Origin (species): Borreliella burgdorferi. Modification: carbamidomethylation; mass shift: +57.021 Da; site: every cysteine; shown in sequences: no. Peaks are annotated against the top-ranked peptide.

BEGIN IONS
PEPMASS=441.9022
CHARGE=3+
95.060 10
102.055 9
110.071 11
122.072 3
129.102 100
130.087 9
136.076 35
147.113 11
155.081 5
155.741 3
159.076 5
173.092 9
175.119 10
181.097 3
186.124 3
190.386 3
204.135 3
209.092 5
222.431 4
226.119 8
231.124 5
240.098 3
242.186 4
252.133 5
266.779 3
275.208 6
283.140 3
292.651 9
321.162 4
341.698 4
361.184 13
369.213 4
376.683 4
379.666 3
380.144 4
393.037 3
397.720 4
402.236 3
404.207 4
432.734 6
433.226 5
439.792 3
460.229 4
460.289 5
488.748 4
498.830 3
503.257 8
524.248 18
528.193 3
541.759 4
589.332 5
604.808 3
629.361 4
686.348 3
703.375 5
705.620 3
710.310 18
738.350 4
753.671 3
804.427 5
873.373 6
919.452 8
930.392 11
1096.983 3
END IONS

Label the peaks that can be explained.
147.11 → y1 +K
275.21 → y2 +K
460.29 → y4 +AN
589.33 → y5 +E
703.38 → y6 +N
804.43 → y7 +T
919.45 → y8 +N(+0.98)
460.23 → y8^2+
541.76 → y9^2+ +Y
404.21 → y10^3+ +K
242.19 → b2 +LK
129.10 → y1-H2O
130.09 → y1-NH3
686.35 → y6-NH3
503.26 → b4-NH3
252.13 → b4-NH3^2+
380.14 → internal YN(+0.98)T
102.06 → immonium E
136.08 → immonium Y

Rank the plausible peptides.
- LKYN(+0.98)TNEANKK | 0.99